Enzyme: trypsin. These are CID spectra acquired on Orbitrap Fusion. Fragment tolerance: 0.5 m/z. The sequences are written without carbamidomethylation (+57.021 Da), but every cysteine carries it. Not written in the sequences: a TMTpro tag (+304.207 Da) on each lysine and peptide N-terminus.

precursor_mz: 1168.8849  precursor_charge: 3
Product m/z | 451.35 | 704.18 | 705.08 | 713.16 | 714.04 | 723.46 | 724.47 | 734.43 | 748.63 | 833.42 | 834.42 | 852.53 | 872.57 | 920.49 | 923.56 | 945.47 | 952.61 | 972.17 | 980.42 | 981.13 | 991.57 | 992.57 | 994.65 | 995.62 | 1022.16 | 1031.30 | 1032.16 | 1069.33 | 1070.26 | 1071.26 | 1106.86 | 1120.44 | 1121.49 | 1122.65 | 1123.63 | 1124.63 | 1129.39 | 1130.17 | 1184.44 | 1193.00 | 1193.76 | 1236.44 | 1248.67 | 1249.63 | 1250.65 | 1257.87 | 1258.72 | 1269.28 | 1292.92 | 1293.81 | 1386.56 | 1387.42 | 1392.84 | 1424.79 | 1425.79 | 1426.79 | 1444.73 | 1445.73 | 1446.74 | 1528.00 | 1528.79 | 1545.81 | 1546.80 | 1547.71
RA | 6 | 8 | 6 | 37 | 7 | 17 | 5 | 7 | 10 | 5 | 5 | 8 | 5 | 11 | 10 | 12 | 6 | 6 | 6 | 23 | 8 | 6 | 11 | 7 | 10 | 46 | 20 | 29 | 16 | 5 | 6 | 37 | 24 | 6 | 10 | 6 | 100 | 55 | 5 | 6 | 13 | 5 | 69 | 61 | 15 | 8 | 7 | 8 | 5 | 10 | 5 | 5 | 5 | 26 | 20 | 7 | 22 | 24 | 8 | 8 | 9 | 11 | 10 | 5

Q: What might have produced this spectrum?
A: EDGQWAEQPVTGCSCAPGFEAAEGNTK, 99%

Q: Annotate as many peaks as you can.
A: y(1) (451.35), y(11) 2+ (713.16), y(4) (723.46), y(4) isotope (724.47), b(4) (734.43), y(12) 2+ (748.63), y(5)-H2O (834.42), y(5) (852.53), b(5) (920.49), y(6) (923.56), y(16) 2+ (980.42), b(6) (991.57), b(6) isotope (992.57), y(7) (994.65), y(7) isotope (995.62), y(17)-H2O 2+ (1022.16), y(17) 2+ (1031.30), b(7) (1120.44), b(7) isotope (1121.49), y(8) (1123.63), y(8) isotope (1124.63), y(19) 2+ (1129.39), y(20) 2+ (1193.00), b(8) (1248.67), b(8) isotope (1249.63), y(21) 2+ (1257.87), y(11) (1424.79), y(11) isotope (1425.79), b(10) (1444.73), b(10) isotope (1445.73), b(11)-NH3 (1528.79), b(11) (1545.81), b(11) isotope (1546.80)

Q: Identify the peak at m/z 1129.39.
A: The ion y(19) 2+ accounts for m/z 1129.39: the last 19 residues (PVTGCSCAPGFEAAEGNTK), charge 2+.